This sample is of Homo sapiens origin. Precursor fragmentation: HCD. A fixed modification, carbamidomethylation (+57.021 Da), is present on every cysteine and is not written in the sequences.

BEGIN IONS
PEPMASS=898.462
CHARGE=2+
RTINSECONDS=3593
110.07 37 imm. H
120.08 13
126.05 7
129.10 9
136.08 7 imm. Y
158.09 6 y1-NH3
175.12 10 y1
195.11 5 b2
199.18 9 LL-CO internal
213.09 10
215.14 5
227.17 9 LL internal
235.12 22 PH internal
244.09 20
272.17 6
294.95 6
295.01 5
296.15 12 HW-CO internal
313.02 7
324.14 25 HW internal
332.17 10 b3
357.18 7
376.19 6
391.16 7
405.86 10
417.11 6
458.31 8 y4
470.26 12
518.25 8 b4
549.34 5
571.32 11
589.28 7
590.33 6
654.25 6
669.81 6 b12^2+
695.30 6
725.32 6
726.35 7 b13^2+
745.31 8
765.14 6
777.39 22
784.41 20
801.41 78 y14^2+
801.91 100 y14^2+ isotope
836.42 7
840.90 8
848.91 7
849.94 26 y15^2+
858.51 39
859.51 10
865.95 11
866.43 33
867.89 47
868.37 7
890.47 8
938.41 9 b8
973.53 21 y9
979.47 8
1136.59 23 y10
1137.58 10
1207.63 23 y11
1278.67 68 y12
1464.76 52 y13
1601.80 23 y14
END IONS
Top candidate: PPHWAAYDTGLELLGR [0.99]
Modifications: none; Calculated mass: 1794.9053 Da; Explained intensity: 58%; Backbone bonds with an ion: 11 of 15; Protein: Prolyl 3-hydroxylase 3 (P3H3, Q8IVL6); Position in protein: 214-229; Precursor neutral mass: 1794.909 Da; Order not shown by the fragments: T9-E12, L14-G15